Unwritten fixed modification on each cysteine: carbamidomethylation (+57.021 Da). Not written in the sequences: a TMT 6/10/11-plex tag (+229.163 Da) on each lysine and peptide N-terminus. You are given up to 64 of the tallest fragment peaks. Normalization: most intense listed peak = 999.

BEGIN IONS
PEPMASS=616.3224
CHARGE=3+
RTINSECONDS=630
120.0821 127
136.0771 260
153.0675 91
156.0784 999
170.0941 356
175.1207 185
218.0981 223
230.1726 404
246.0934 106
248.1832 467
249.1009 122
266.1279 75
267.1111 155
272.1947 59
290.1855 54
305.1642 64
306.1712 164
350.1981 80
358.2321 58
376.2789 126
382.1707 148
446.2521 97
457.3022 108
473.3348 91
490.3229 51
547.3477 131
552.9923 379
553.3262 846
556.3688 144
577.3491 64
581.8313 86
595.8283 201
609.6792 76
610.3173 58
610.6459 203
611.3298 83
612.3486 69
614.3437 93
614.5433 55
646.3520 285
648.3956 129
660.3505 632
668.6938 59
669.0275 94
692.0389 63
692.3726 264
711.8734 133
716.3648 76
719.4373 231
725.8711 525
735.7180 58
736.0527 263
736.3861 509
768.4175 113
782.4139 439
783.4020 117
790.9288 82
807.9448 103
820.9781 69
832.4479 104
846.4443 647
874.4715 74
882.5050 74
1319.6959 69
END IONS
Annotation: 136.08: imm(Y), 156.08: y1, 230.17: tag ion, 266.13: y2-H2O, 267.11: y2-NH3, 358.23: b1, 446.25: b5++, 457.30: b2, 595.83: b8++, 610.32: parent-H2O+++, 610.65: parent-NH3+++, 660.35: b9++, 725.87: b10++, 782.41: b11++, 846.44: b12++, 874.47: b5-NH3, 1319.70: b9
Sequences that fit:
1. QVYRDIGEEMLQH, confident
Chemical formula: C77[13C]4H128N21[15N]O25S
Bond coverage: 8 of 12
Observed mass: 1845.945 Da
Cleavage: one end was not made by the enzyme

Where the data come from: Material from Sus scrofa was analysed. The peptides result from digestion with trypsin. For these measurements the instrument was LTQ Orbitrap Velos and fragmentation was done by HCD.